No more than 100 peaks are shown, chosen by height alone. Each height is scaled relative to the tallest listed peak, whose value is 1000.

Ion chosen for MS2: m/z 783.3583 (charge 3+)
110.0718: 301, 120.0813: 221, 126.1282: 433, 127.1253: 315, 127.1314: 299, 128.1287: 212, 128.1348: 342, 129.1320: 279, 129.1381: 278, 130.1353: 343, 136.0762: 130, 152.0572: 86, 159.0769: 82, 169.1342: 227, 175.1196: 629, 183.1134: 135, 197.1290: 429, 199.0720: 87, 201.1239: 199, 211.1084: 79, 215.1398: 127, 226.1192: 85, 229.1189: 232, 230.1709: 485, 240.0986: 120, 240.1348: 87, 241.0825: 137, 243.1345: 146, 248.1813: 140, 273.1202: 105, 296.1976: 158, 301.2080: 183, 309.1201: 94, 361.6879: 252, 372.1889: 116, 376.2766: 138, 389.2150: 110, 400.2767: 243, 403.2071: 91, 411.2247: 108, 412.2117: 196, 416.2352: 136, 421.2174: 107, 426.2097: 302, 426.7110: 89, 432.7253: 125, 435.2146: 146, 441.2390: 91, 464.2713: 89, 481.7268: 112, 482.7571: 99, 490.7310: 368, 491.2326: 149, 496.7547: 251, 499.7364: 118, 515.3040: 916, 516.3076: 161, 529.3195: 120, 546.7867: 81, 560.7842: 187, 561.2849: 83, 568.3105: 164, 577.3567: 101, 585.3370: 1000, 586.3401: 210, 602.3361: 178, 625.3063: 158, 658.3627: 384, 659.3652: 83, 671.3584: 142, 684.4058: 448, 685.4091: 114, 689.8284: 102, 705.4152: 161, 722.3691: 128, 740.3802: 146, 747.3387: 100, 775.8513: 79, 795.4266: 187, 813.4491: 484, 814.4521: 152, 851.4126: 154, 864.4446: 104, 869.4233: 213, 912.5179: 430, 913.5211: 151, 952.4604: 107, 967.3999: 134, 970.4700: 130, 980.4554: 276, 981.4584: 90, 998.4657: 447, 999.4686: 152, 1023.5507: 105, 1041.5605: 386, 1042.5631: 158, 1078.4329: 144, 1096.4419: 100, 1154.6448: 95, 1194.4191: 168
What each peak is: y1 175.1196; y3 389.2150; y5 585.3370; y6 684.4058; y7 813.4491; y8 912.5179; y9 1041.5605; y10 1154.6448; b1 301.2080; b2 400.2767; b3 515.3040; b4 602.3361; b8 1194.4191; y2-NH3 273.1202; y3-NH3 372.1889; y5-NH3 568.3105; y9-H2O 1023.5507; b5-H3PO4 671.3584; b7-H3PO4 967.3999; b8-H3PO4 1096.4419; internal VPV 296.1976; internal PVVD 411.2247; whole tag 230.1709; reporter 126.1282; reporter 127.1253; reporter 127.1314; reporter 128.1287; reporter 128.1348; reporter 129.1320; reporter 129.1381; reporter 130.1353; b3 iso1 516.3076; y5 iso1 586.3401; y6 iso1 685.4091; y7 iso1 814.4521; y8 iso1 913.5211; y9 iso1 1042.5631
ID: [TMT6plex]-AVDSS[Phospho]S[Phospho]EEIEVEVPVVDR - strong, 90%; else [TMT6plex]-AVDS[Phospho]SS[Phospho]EEIEVEVPVVDR - very weak, 5%
The fragments leave the site open.
Monoisotopic mass: 2347.0436 Da | Precursor mass error: +4.0 ppm | Share of listed intensity explained: 51% | Backbone bonds with an ion: 12 of 17 | Species: Mus musculus | Precursor neutral mass: 2347.053 Da

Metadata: The sample derives from Mus musculus. The sample: strain: C57BL/6J; material: pancreatic islets.